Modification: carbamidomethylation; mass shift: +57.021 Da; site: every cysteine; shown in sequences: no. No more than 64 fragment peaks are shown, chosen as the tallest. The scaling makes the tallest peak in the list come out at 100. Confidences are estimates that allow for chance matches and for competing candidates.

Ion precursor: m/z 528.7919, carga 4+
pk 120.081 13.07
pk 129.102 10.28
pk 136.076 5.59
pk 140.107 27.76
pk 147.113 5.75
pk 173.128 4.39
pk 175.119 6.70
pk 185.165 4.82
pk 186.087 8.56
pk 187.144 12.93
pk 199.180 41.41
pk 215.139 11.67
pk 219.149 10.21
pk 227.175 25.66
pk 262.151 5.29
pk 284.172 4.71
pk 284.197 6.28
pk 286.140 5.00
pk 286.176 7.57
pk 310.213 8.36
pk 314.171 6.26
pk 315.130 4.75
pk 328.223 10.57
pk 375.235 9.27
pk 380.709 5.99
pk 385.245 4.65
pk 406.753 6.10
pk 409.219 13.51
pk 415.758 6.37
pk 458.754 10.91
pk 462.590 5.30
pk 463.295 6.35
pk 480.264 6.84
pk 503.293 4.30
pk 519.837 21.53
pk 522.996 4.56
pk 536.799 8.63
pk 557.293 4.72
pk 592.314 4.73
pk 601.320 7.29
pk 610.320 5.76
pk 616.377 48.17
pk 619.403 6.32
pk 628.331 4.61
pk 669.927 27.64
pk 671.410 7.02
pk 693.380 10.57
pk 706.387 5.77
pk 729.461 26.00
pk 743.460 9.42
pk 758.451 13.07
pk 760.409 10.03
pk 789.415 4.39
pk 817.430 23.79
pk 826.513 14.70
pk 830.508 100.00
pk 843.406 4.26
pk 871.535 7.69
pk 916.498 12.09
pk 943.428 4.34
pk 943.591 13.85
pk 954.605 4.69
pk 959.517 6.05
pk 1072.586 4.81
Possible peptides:
#1 LTVNEAVK(+56.03)EGVVGPELHHK | high
Chemical formula: C94H154N26O29
Monoisotopic mass: 2111.1375 Da
Error: +0.5 ppm
Matched intensity: 24%
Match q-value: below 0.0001
Taxon: Homo sapiens
Observed mass: 2111.138 Da
Order not fixed by the main ion series: L1-T2, V3-E5, G10-V11, P14-H17
Ion assignments: y1 at 147.113, y2 at 284.172, y6 at 760.409, y6^2+ at 380.709, y7 at 817.430, y7^2+ at 409.219, y8 at 916.498, y8^2+ at 458.754, y10 at 1072.586, y10^2+ at 536.799, y11^2+ at 601.320, y12^2+ at 693.380, y12^3+ at 462.590, b2 at 215.139, b5 at 557.293, b6 at 628.331, y1-18 at 129.102, y11-18^2+ at 592.314, a2 at 187.144, internal-EGV at 286.140, internal-NEA at 315.130

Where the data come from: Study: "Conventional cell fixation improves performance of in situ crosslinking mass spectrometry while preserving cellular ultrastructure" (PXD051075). The study's record names Escherichia coli and Homo sapiens. Experimental condition: strain: A549; material: cells; treatment: 4% formaldehyde fixation; dose: 1 mM labeling reagent; time: 30 min labeling; medium: Ham's F-12K with 10% FBS. Protease: trypsin. Data were collected with HCD fragmentation on Orbitrap Eclipse.